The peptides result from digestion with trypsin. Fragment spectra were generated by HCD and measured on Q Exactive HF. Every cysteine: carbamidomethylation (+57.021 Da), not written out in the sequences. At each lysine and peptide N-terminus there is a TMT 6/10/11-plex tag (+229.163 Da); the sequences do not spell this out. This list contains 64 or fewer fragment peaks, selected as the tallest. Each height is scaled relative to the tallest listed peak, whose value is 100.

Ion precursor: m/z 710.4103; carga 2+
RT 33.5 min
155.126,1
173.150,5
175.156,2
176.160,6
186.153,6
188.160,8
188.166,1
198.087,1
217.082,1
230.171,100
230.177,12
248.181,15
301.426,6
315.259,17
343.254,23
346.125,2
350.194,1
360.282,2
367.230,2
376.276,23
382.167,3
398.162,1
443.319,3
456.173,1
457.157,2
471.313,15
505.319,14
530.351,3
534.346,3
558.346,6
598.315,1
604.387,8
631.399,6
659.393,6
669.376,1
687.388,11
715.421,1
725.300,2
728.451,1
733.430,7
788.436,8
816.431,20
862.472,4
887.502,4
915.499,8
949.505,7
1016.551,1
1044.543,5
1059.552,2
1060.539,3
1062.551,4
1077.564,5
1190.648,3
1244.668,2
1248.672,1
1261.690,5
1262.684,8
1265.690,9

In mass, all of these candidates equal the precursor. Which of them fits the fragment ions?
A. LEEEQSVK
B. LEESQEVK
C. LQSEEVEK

LQSEEVEK, choice C. Totals of matched b and y ions: 4 for A, 6 for B and 14 for C.

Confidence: 0.99
Peak labels: 217.082 (internal SE), 230.171 (tag ion), 315.259 (a1), 343.254 (b1), 346.125 (internal SEE), 376.276 (y1), 443.319 (a2), 471.313 (b2), 505.319 (y2), 530.351 (a3), 558.346 (b3), 604.387 (y3), 659.393 (a4), 669.376 (b4-H2O), 687.388 (b4), 715.421 (y4-H2O), 733.430 (y4), 788.436 (a5), 816.431 (b5), 862.472 (y5), 887.502 (a6), 915.499 (b6), 949.505 (y6), 1016.551 (a7), 1044.543 (b7), 1059.552 (y7-H2O), 1060.539 (y7-NH3), 1077.564 (y7)